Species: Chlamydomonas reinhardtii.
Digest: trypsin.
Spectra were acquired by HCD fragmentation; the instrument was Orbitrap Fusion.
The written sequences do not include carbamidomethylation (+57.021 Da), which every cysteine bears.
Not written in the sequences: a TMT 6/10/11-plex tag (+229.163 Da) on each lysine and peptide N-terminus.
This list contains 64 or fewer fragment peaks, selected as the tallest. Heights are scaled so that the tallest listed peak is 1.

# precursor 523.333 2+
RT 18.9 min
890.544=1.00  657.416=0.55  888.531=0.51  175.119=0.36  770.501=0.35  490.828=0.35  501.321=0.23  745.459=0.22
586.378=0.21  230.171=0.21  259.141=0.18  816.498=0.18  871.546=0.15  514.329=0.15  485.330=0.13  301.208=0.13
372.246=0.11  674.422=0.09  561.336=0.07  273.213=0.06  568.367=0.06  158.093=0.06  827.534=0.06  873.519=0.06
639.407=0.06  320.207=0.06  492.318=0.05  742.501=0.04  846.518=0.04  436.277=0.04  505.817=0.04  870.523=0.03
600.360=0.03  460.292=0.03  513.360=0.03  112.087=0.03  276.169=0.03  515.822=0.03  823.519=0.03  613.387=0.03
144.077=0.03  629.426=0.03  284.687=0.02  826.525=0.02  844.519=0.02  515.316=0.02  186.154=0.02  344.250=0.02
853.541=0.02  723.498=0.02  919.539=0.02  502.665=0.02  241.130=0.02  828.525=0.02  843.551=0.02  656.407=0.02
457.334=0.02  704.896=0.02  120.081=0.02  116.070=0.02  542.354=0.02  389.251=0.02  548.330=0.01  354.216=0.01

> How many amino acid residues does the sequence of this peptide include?
A total of 8 residues.

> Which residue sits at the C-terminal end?
Arginine, i.e. R.

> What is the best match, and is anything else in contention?
AALTALTR
Reliability: very high
Could also be: none

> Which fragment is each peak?
112.087 imm. R-NH3; 158.093 y1-NH3; 175.119 y1; 230.171 intact tag; 259.141 y2-NH3; 273.213 a1; 276.169 y2; 301.208 b1; 344.250 a2; 372.246 b2; 389.251 y3; 457.334 a3; 460.292 y4; 485.330 b3; 514.329 p-H2O^2; 561.336 y5; 568.367 b4-H2O; 586.378 b4; 639.407 b5-H2O; 656.407 y6-H2O; 657.416 b5; 674.422 y6; 742.501 a6; 745.459 y7; 770.501 b6; 843.551 a7; 853.541 b7-H2O; 871.546 b7